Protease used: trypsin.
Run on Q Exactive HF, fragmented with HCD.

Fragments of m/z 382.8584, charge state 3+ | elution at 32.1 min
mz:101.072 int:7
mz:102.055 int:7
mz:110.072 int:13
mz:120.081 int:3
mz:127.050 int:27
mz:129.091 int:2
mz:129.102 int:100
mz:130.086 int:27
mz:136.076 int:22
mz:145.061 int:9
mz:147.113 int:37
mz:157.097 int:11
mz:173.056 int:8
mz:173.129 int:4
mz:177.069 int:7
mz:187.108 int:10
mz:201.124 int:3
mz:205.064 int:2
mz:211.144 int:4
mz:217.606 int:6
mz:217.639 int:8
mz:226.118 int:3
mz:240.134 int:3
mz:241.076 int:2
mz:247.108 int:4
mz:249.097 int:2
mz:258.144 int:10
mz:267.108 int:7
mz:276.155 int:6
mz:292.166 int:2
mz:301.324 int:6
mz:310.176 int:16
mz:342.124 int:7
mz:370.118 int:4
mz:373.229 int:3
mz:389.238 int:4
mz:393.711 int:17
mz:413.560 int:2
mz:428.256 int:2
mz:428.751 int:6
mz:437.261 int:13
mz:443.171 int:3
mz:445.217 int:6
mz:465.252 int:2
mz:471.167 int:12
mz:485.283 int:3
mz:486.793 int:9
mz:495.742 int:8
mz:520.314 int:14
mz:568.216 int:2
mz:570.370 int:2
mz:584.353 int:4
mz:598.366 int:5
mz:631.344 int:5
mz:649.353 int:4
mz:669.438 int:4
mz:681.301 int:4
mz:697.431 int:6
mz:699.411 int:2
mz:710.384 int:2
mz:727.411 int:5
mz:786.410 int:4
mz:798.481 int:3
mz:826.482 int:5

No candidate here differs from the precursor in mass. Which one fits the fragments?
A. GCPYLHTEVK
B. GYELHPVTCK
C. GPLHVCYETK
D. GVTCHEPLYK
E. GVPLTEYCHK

D

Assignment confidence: 0.99
Annotation:
immonium E 102.055
immonium H 110.072
a2 129.102
y1-NH3 130.086
immonium Y 136.076
y1 147.113
b2 157.097
internal VT-CO 173.129
internal TC-CO 177.069
internal VT 201.124
internal TC 205.064
internal PL 211.144
b3-H2O 240.134
internal CH 241.076
internal HE-H2O 249.097
b3 258.144
internal HE 267.108
y2-H2O 292.166
y2 310.176
internal TCH 342.124
internal CHE 370.118
y6 2+ 393.711
y7 2+ 445.217
internal TCHE 471.167
y8 2+ 495.742
y4 520.314
y5-H2O 631.344
y5 649.353
y6 786.410